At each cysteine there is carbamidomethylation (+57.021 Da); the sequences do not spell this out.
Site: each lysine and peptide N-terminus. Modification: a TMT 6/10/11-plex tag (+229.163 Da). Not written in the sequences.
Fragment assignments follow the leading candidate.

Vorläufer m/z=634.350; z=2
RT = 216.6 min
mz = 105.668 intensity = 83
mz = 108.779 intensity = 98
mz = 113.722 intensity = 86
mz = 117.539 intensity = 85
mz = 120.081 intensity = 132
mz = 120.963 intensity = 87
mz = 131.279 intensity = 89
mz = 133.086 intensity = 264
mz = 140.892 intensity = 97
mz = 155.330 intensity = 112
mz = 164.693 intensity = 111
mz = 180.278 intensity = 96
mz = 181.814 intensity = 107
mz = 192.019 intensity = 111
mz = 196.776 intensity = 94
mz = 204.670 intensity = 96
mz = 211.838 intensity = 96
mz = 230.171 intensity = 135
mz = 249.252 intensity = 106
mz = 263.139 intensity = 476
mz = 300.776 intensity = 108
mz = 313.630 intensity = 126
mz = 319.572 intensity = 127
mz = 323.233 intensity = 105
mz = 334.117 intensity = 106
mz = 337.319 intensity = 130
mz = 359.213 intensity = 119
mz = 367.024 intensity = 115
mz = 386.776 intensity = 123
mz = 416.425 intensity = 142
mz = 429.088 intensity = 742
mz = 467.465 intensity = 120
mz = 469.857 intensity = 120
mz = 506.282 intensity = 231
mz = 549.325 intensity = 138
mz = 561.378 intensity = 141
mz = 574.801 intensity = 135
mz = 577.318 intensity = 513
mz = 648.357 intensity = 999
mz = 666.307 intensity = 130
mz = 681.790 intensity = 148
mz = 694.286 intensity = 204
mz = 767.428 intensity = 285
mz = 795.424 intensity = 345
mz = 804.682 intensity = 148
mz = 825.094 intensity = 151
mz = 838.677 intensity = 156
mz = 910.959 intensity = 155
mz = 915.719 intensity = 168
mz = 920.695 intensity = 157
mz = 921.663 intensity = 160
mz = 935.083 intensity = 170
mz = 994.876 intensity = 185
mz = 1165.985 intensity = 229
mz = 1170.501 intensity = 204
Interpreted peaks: {"120.08": "immonium F", "230.17": "whole tag", "263.14": "y2", "359.21": "b1", "506.28": "b2", "549.33": "a3", "577.32": "b3", "648.36": "b4", "767.43": "a5", "795.42": "b5"}
Possible peptides:
  EFAAFPLPF (firm, 99%)
Modified residues: only the fixed ones
Calculated mass: 1266.6852 Da
Share of listed intensity explained: 34%
Backbone bonds with an ion: 6 of 8
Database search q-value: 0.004
Cleavage: one end was not made by the enzyme
Residues the ladder does not order: P6-L7, P8-F9

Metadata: The sample was obtained from Cyprinodon variegatus. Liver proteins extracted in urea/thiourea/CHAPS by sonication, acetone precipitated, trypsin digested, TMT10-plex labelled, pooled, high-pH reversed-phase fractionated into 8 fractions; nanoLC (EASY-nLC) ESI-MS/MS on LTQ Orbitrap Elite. Sample details: run type: fraction series; material: liver; sex: male; TMT mix: 5 ethinyl estradiol 100 ng/L pools and 5 solvent control (DMSO) pools; time: 7 days exposure. Digestion was done with trypsin. The instrument was LTQ Orbitrap Elite.